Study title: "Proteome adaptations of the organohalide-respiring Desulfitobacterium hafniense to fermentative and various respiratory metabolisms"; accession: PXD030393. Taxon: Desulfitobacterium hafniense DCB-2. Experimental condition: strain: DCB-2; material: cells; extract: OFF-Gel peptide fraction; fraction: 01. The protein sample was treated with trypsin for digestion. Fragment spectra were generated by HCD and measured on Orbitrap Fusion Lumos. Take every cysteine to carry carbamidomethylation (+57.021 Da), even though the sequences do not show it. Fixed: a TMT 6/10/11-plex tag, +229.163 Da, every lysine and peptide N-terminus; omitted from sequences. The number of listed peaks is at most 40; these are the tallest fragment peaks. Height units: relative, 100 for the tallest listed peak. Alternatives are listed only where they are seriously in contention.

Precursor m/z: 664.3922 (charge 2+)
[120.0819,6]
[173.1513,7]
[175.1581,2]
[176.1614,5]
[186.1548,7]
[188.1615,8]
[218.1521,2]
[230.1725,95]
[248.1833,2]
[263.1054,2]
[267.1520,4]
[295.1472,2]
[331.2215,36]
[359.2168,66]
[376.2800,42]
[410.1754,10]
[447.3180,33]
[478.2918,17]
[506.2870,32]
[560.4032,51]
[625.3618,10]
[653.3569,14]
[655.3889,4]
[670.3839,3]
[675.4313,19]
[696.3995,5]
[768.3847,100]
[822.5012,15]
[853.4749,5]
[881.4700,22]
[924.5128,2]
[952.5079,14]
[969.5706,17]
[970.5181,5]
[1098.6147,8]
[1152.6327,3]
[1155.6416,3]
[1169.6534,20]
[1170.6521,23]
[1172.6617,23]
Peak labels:
  376.2800 y(1) +K
  447.3180 y(2) +A
  560.4032 y(3) +L
  675.4313 y(4) +D
  822.5012 y(5) +F
  969.5706 y(6) +F
  359.2168 b(1) +E
  506.2870 b(2) +F
  653.3569 b(3) +F
  768.3847 b(4) +D
  881.4700 b(5) +L
  952.5079 b(6) +A
  331.2215 a(1)
  478.2918 a(2)
  625.3618 a(3)
  853.4749 a(5)
  924.5128 a(6)
  655.3889 p-18^2
  263.1054 internal FD
  267.1520 internal FF-28
  295.1472 internal FF
  410.1754 internal FFD
  120.0819 imm F
  230.1725 tag ion
Best hit: EFFDLAK [99%]
Modifications: only the fixed ones | Calculated monoisotopic mass: 1326.7589 Da | Precursor error: +8.2 ppm | Cleavages seen: 6 of 6 | Protein's organism: Desulfitobacterium hafniense | Peptide ends: one end was not made by the enzyme | Order not shown by the fragments: none